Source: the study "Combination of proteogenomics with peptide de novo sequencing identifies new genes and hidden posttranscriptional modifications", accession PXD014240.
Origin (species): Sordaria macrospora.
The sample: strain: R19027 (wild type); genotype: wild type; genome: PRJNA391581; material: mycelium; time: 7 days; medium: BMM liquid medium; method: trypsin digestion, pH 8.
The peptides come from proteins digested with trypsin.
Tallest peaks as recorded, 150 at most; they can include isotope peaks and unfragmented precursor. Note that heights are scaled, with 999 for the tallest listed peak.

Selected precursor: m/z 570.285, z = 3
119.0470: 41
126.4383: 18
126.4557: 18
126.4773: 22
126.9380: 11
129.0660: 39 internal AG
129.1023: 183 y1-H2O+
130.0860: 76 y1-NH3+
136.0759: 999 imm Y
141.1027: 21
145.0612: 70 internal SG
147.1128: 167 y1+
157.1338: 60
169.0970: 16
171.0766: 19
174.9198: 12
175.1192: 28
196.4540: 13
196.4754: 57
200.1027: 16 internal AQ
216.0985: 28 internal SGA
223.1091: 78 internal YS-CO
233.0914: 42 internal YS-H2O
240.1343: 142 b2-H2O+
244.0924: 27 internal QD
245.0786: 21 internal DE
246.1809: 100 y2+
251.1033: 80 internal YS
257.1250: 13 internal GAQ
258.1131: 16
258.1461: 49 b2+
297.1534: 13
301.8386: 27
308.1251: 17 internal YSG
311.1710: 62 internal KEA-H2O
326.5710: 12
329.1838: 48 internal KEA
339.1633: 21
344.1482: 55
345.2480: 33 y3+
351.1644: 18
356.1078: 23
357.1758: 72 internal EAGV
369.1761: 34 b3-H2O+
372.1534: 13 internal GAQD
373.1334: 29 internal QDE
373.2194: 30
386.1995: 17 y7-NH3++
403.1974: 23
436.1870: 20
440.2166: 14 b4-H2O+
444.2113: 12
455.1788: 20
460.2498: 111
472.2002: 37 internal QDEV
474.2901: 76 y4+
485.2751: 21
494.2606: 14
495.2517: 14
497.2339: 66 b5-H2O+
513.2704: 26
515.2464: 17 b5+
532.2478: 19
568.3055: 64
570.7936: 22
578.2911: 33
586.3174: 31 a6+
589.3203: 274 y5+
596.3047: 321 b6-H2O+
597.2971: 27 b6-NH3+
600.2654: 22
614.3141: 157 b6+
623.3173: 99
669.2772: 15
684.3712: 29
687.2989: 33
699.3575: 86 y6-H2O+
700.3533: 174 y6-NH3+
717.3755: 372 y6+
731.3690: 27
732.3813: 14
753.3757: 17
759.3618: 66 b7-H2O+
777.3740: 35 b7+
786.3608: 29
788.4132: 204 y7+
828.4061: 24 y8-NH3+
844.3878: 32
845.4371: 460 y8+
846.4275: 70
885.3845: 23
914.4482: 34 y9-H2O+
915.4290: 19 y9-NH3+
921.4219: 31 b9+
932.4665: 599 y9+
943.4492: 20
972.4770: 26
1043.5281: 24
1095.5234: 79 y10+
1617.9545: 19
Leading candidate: EKEAGVYSGAQDEVVK (prob. 99%)
Modifications: none
Elemental formula: C73H117N19O28
Theoretical neutral mass: 1707.8315 Da
Explained intensity: 80%
Source protein: Catalase (SMACR_06468, A0A8S8ZN54)
Position in protein: 681-696
Species: Sordaria macrospora
Precursor neutral mass: 1707.833 Da
Order not shown by the fragments: E1-K2, E3-G5
Further peaks fit a co-eluting peptide: ALDRVEC(cam)NQYSPTR/3 at m/z 570.27, with y1+ 175.1192, y3+ 373.2194, y4+ 460.2498, y5+ 623.3173, b6+ 684.3712